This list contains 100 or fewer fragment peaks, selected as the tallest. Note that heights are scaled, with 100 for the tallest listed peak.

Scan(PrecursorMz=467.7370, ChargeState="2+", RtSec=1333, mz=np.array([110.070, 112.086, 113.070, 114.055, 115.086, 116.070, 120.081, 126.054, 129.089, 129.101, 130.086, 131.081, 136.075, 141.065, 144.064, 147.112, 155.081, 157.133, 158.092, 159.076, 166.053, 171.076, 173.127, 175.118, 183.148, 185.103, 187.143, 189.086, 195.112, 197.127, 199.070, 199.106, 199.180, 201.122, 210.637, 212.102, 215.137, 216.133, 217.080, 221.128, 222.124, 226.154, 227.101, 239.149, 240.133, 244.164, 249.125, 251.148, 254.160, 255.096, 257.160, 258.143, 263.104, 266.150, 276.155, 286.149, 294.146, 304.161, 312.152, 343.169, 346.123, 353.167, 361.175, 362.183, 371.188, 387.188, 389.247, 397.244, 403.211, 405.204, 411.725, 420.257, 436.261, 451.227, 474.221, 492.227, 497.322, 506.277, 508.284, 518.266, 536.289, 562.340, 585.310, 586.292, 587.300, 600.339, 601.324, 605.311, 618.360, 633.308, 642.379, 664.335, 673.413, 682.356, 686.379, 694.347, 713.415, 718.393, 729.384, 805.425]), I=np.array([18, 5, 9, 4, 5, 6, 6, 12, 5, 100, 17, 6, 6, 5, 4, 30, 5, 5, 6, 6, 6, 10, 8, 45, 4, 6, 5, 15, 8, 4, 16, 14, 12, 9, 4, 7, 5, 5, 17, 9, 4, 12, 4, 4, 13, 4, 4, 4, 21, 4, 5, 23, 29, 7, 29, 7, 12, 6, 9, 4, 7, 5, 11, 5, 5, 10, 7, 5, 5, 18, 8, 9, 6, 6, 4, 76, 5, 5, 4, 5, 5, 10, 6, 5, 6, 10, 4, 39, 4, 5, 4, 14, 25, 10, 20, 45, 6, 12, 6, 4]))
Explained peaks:
- y1-H2O, 129.101
- y1-NH3, 130.086
- y1, 147.112
- a2, 189.086
- b2-H2O, 199.070
- b2, 217.080
- y2-H2O, 258.143
- y2, 276.155
- b3-H2O, 312.152
- int SEE, 346.123
- y3-H2O, 387.188
- y7 2+, 403.211
- y4-H2O, 474.221
- y4, 492.227
- y5-H2O, 587.300
- y5, 605.311
- y6, 718.393
- y7, 805.425
Likeliest peptide: ESLISEEK [99%]
Modified residues: none
Calculated mass: 933.4655 Da
Explained intensity: 37%
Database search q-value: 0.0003

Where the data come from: Digested with trypsin. Mass spectrometer Orbitrap Exploris 480, fragmentation HCD.